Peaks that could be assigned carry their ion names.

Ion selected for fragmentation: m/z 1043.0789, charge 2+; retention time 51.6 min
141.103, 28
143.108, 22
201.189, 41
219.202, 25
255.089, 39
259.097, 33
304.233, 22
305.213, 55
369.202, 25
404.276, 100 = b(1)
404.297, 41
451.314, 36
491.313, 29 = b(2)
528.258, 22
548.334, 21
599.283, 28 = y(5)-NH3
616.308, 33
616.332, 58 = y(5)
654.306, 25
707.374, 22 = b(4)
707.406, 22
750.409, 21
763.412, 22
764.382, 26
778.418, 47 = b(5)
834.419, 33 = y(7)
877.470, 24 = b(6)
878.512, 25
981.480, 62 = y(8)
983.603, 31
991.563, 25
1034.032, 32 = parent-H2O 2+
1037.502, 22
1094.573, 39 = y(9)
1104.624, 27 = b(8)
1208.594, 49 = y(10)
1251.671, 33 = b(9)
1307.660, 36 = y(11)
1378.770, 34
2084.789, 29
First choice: [iTRAQ8plex]-VSSEAVNIFAFPASWR [near certain]
Modifications: an iTRAQ 8-plex tag on the N-terminus
Residues whose order the peaks leave open: S3-E4, A10-F11, P12-R16

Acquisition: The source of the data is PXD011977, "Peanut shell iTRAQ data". This sample is of Arachis hypogaea origin. The sample: run type: fraction series; material: shell; extract: high-pH reversed-phase peptide fraction; itraq channels: mixed treatment conditions. Digestion was done with trypsin. Analysis was carried out on TripleTOF 5600.